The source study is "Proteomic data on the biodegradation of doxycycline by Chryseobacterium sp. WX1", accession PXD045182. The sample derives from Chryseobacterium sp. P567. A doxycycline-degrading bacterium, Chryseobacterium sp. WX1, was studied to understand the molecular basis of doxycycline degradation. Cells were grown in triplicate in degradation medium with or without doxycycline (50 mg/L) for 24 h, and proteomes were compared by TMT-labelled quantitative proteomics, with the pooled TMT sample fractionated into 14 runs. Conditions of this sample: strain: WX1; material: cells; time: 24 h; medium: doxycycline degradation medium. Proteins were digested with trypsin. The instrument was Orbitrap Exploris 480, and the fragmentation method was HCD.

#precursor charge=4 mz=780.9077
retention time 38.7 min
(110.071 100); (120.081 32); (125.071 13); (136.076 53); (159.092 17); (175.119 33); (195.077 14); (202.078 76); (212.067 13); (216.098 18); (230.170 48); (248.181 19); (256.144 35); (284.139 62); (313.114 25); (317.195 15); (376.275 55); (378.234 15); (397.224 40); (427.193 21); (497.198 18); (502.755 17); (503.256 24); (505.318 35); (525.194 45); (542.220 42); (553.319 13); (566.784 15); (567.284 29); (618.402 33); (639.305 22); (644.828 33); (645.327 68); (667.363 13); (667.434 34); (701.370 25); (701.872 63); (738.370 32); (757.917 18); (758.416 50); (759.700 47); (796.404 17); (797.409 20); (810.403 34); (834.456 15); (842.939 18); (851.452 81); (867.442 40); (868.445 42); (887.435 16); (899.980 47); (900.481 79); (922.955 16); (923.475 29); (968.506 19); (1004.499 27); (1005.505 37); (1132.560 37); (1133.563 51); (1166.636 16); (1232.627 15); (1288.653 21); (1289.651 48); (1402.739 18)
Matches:
1. [TMT6plex]-SAYGMALLEDNHLEAIYTSGHLEK[TMT6plex] [90%]
Molecular formula: C133[13C]8H220N32[15N]2O43S
Precursor error: +0.4 ppm
Share of listed intensity explained: 19%
Bond coverage: 7 of 23
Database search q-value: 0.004
Source protein: Glucokinase (EU348_16205, A0A411DQJ4)
Neutral mass: 3119.602 Da
Cleavage: one end was not made by the enzyme
Explained peaks: 110.071 -> immonium H, 136.076 -> immonium Y, 230.170 -> whole tag, 376.275 -> y1, 378.234 -> y4^2+, 505.318 -> y2, 618.402 -> y3, 810.403 -> b6, 887.435 -> b14^2+, 922.955 -> b15^2+